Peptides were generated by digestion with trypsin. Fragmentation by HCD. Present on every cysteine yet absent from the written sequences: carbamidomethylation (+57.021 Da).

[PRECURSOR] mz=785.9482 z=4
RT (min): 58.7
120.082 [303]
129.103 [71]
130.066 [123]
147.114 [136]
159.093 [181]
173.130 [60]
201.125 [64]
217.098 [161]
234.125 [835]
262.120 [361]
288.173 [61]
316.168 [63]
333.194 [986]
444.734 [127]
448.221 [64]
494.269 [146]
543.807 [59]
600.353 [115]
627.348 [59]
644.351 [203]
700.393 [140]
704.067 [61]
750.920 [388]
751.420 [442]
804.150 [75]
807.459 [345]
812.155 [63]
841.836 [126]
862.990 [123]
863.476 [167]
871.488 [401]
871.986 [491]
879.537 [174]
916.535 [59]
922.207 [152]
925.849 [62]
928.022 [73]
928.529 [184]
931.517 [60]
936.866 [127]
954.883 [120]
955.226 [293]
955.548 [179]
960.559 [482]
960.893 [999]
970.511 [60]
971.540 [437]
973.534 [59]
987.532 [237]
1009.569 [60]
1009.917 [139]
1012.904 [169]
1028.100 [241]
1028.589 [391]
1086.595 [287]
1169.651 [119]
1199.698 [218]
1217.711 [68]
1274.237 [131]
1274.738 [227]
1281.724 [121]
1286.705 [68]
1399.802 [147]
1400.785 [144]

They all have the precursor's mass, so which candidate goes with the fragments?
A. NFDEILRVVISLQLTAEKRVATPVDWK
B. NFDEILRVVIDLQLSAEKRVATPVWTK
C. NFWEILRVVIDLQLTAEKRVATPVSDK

Answer: A (NFDEILRVVISLQLTAEKRVATPVDWK).

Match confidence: firm
Assignments: 960.893 -> y25^3+ M+1, 333.194 -> y2, 234.125 -> a2, 871.986 -> b15^2+ M+1, 960.559 -> y25^3+, 751.420 -> y13^2+ M+1, 971.540 -> b17^2+, 871.488 -> b15^2+, 750.920 -> y13^2+, 262.120 -> b2, 807.459 -> y14^2+, 120.082 -> immonium F, 1086.595 -> b9, 1028.100 -> y18^2+, 987.532 -> b8, 1199.698 -> b10, 644.351 -> y5, 159.093 -> immonium W, 922.207 -> y24^3+, 1399.802 -> b12, 494.269 -> b8^2+, 700.393 -> b12^2+, 147.114 -> y1, 936.866 -> b25^3+, 444.734 -> b7^2+, 862.990 -> b15-17^2+, 600.353 -> b10^2+, 928.022 -> y16^2+, 129.103 -> y1-18, 1286.705 -> b11, 201.125 -> IS internal, 448.221 -> y3, 316.168 -> y2-17, 173.130 -> IS-28 internal, 1009.569 -> y26^3+, 970.511 -> b8-17, 543.807 -> b9^2+